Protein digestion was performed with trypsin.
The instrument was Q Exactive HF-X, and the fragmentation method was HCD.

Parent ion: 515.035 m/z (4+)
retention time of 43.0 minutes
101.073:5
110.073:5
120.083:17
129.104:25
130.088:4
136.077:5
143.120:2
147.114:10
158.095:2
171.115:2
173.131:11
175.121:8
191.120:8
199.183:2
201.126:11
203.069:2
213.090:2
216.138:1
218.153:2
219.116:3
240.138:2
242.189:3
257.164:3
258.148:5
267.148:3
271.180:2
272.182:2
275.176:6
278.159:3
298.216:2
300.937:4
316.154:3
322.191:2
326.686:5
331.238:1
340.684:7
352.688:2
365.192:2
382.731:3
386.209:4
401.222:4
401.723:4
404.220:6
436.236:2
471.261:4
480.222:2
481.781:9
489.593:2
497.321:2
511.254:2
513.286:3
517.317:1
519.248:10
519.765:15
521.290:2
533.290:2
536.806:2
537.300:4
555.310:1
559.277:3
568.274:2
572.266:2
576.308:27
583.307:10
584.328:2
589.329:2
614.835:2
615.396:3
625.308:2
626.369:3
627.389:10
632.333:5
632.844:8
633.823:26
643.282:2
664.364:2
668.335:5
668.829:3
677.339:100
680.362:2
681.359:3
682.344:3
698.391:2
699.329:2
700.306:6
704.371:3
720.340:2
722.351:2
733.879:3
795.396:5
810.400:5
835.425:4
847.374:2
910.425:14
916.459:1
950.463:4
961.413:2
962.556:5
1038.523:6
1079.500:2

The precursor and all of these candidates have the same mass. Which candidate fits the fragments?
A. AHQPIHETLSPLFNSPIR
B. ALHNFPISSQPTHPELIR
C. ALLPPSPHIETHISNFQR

Answer: B, ALHNFPISSQPTHPELIR. Match counts for b and y ions: 1 for A, 12 for B and 2 for C.

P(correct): 99%
Interpreted peaks:
immonium F 120.08
b5 583.31
y5 627.39
y8++ 481.78
y1 175.12
y11++ 632.84
b6++ 340.68
y8 962.56
immonium H 110.07
immonium Q 101.07
y9-NH3++ 537.30
y6++ 382.73
b4 436.24
y9-H2O++ 536.81
b3 322.19
b6 680.36
y1-NH3 158.10
y10++ 589.33
y2-NH3 271.18
a5 555.31